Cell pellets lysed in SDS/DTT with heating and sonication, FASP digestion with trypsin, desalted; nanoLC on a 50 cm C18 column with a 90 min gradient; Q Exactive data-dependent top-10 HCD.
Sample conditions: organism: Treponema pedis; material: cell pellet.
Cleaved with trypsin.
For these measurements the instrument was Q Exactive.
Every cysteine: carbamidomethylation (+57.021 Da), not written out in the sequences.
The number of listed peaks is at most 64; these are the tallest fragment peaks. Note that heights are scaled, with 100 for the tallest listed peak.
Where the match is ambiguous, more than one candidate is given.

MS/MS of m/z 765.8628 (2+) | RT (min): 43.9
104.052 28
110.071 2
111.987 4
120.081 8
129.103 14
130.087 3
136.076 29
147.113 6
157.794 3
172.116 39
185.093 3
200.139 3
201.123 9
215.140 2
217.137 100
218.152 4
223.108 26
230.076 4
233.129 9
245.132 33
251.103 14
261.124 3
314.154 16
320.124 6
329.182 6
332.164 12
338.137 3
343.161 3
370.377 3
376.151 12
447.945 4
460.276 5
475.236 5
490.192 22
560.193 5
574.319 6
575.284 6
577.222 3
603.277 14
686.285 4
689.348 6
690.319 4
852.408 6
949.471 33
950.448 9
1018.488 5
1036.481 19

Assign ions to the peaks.
147.11 y1 +K | 218.15 y2 +A | 460.28 y4 +IE | 574.32 y5 +N | 689.35 y6 +D | 852.41 y7 +Y | 949.47 y8 +P | 475.24 y8++ | 1036.48 y9 +S | 245.13 b2 +ML | 332.16 b3 +S | 129.10 y1-H2O | 130.09 y1-NH3 | 200.14 y2-H2O | 201.12 y2-NH3 | 329.18 y3-H2O | 1018.49 y9-H2O | 314.15 b3-H2O | 217.14 a2 | 185.09 SP internal | 223.11 SY-CO internal | 230.08 DN internal | 233.13 PY-CO internal | 251.10 SY internal | 261.12 PY internal | 320.12 SYS-H2O internal | 338.14 SYS internal | 343.16 DNI internal | 376.15 PYD internal | 490.19 PYDN internal | 603.28 PYDNI internal | 104.05 immonium M | 136.08 immonium Y

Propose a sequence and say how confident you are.
MLSYSPYDNIEAK
Confidence: almost certain, 99%
Alternatives: none close

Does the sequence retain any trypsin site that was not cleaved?
There are none.

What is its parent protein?
Protease 2 (ptrB, S5ZKZ4, Treponema pedis), residues 631 to 643.

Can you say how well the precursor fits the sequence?
m/z (calc) = 765.8609; error = +2.5 ppm.